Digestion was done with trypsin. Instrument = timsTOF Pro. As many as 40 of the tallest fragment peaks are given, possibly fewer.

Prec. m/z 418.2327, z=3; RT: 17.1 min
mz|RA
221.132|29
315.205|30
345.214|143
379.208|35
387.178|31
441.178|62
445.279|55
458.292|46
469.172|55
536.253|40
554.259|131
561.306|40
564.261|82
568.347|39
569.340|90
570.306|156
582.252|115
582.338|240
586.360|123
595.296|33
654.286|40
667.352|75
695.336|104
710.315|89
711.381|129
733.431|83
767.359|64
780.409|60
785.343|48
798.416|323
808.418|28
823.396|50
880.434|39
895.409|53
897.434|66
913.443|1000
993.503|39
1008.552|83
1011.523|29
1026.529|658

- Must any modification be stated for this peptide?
  No.

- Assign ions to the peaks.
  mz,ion
445.279,y4
582.338,y5 +H
711.381,y6 +E
798.416,y7 +S
913.443,y8 +D
1026.529,y9 +L
570.306,y10++ +L
808.418,b7
780.409,y7-H2O
561.306,y10-H2O++
379.208,internal-HLQ
469.172,internal-DSEH

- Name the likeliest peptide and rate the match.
  ILLDSEHLQGK, fairly high

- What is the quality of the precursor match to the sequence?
  theoretical_mz=418.2347; error=-4.8 ppm.

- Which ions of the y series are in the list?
  y4, y5, y6, y7, y8, y9 and y10.

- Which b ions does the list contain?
  b7.